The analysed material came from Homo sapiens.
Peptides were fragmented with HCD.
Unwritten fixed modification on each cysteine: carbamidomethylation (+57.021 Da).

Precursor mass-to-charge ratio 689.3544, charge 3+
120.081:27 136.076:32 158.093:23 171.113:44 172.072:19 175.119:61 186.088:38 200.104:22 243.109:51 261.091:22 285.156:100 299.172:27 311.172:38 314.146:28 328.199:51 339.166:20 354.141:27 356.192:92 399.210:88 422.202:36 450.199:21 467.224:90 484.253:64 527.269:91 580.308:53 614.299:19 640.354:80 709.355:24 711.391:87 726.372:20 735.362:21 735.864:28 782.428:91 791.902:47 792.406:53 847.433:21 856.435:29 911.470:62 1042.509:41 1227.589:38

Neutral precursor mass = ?
2065.041 Da; that is (m/z − 1.00728) times 3.

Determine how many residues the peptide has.
The peptide is 19 residues long.

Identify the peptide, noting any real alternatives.
IGNAQIELGQMEAALQSHR
Probability: 99%

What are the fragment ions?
{"285.156": "b3", "356.192": "b4", "527.269": "y4", "782.428": "y7", "467.224": "b5-NH3", "399.210": "y3", "711.391": "y6", "640.354": "y5", "484.253": "b5", "911.470": "y8", "175.119": "y1", "792.406": "y14 2+ isotope", "580.308": "b6-NH3", "328.199": "a4", "243.109": "internal-GNA", "791.902": "y14 2+", "171.113": "b2", "1042.509": "y9", "186.088": "internal-NA", "1227.589": "y11", "314.146": "internal-NAQ", "735.864": "y13 2+ isotope", "299.172": "internal-LGQ", "709.355": "b7-NH3", "158.093": "y1-NH3", "200.104": "internal-AQ", "261.091": "internal-ME", "735.362": "y13 2+", "339.166": "b4-NH3", "726.372": "b7", "172.072": "internal-GN", "614.299": "y11 2+"}

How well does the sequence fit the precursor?
Compared with the calculated m/z (689.3531), the error amounts to +1.9 ppm.